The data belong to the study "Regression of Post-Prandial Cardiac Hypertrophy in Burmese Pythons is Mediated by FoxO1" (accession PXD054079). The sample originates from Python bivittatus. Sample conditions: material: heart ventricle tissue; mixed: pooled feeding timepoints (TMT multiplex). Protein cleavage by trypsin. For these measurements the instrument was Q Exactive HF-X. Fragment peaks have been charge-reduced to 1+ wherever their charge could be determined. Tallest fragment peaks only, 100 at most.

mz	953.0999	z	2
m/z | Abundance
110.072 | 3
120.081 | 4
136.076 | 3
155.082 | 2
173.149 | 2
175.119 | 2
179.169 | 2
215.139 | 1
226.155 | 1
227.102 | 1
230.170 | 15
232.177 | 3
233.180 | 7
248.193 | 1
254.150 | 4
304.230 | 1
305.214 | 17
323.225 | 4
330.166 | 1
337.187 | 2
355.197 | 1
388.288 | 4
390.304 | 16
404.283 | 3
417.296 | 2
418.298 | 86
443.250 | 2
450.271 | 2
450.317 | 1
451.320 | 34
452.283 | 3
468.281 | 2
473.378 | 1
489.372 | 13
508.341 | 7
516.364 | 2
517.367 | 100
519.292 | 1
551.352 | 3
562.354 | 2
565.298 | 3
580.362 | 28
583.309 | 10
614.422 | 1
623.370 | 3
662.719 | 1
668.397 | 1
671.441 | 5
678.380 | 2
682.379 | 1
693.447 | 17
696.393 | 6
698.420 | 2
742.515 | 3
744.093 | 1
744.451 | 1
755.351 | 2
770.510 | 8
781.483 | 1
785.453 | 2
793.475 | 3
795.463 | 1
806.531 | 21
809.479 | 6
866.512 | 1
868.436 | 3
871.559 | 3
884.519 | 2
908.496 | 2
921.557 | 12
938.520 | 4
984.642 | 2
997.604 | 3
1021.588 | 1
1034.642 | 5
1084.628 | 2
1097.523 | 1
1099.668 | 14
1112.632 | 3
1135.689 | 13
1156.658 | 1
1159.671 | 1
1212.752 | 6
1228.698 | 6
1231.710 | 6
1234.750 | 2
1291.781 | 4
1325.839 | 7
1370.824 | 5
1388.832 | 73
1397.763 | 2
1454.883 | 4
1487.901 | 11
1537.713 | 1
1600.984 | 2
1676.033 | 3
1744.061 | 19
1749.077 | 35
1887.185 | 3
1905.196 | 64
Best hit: (+304.21)-LVPGVTLDLIEK(+304.21)
Chance of being right: 99%
Modifications: a TMTpro tag on the N-terminus and a TMTpro tag on K12; Monoisotopic mass: 1904.1843 Da; Precursor error: +0.5 ppm; Matched intensity: 73%; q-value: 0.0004; Protein match: Regulatory-associated protein of mTOR-like (LOC103064793, A0A9F2WG53); Position in protein: 101-112; Species: Python bivittatus; Neutral mass: 1904.185 Da; Order taken from the database: none
Annotated peaks:
451.320,y1
580.362,y2
693.447,y3
806.531,y4
921.557,y5
1034.642,y6
1135.689,y7
1234.750,y8
1291.781,y9
1388.832,y10
1487.901,y11
744.451,y11^2
418.298,b1
517.367,b2
614.422,b3
671.441,b4
770.510,b5
871.559,b6
984.642,b7
1099.668,b8
1212.752,b9
1325.839,b10
1454.883,b11
562.354,y2-H2O
1370.824,y10-H2O
390.304,a1
489.372,a2
742.515,a5
1905.196,parent
155.082,PG internal
215.139,TL internal
254.150,VPG internal
330.166,TLD internal
355.197,PGVT internal
443.250,TLDL internal
468.281,PGVTL internal
583.309,PGVTLD internal
305.214,tag ion